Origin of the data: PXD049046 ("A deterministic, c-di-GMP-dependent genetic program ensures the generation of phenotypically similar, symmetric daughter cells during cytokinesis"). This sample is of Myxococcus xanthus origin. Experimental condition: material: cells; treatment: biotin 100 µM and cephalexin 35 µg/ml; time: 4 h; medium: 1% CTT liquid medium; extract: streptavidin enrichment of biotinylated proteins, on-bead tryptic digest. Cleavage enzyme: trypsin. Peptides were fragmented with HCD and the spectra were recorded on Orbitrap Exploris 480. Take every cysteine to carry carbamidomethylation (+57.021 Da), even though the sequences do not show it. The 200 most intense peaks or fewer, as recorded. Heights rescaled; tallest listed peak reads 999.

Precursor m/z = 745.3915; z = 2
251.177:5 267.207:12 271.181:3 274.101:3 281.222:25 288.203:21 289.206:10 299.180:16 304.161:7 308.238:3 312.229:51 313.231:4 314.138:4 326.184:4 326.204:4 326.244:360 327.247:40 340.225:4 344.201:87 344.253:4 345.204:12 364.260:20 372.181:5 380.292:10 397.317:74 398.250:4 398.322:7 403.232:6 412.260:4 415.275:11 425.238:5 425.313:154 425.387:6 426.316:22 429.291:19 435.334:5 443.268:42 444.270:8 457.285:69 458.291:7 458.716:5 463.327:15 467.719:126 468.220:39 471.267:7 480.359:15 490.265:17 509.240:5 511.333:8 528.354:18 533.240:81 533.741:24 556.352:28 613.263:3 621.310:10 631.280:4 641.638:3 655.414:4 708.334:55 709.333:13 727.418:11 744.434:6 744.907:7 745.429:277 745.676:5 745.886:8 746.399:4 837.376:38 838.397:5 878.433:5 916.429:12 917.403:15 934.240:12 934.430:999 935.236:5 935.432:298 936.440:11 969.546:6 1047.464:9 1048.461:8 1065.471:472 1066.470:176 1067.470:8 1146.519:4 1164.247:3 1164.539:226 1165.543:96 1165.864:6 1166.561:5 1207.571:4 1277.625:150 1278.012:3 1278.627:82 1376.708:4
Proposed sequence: LVLVMPESMSVER, 99%
Molecular formula: C64H112N16O20S2
Matched intensity: 84%
Residues whose order the peaks leave open: L1-V2, S8-M9, E12-R13
Ion assignments: 304.161 y2, 312.229 VLV internal, 313.231 VLV internal+i, 314.138 PES internal, 326.244 b3, 327.247 b3+i, 344.201 LVM internal, 345.204 LVM internal+i, 397.317 a4, 398.322 a4+i, 403.232 y3, 425.313 b4, 426.316 b4+i, 443.268 VLVM internal, 444.270 VLVM internal+i, 458.716 y8-H2O^2, 467.719 y8^2, 468.220 y8^2+i, 490.265 y4, 528.354 a5, 533.240 y9^2, 533.741 y9^2+i, 556.352 b5, 631.280 PESMSV internal, 708.334 y6, 709.333 y6+i, 837.376 y7, 917.403 y8-NH3, 934.430 y8, 935.432 y8+i, 936.440 y8+2i, 1047.464 y9-H2O, 1048.461 y9-H2O+i, 1065.471 y9, 1066.470 y9+i, 1067.470 y9+2i, 1146.519 y10-H2O, 1164.539 y10, 1165.543 y10+i, 1277.625 y11, 1278.627 y11+i